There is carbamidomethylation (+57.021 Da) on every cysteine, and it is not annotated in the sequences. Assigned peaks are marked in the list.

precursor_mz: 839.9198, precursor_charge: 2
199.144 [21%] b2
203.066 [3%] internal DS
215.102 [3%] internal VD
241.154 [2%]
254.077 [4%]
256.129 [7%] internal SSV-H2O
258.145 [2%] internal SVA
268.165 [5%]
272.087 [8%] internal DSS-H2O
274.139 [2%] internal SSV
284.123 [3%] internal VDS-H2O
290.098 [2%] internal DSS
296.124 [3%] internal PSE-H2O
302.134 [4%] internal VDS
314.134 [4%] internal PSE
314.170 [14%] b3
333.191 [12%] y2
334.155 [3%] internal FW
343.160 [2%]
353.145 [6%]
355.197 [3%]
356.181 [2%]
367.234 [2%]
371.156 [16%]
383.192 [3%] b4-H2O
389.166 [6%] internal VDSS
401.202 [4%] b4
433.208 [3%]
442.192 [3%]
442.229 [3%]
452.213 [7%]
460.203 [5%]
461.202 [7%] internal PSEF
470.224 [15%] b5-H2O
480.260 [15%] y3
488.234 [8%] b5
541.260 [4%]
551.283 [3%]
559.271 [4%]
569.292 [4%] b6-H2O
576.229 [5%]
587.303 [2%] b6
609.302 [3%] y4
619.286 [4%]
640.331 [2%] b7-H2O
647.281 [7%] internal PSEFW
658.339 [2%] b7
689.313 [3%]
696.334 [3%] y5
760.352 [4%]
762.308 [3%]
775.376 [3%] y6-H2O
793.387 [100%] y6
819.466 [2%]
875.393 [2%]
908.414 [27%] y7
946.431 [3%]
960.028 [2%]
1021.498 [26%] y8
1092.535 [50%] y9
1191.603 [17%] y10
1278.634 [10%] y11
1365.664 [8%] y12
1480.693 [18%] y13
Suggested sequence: VVDSSVALDPSEFWK (99%)
Modified residues: none
Share of listed intensity explained: 81%
Bonds covered: 12 of 14
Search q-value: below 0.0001
Observed mass: 1677.825 Da

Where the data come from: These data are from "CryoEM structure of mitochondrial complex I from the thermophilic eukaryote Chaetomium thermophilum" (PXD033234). Material from Thermochaetoides thermophila was analysed. Sample conditions: material: purified mitochondrial complex I. The proteins had been digested by trypsin. Recorded with HCD fragmentation (instrument: Orbitrap Fusion Lumos).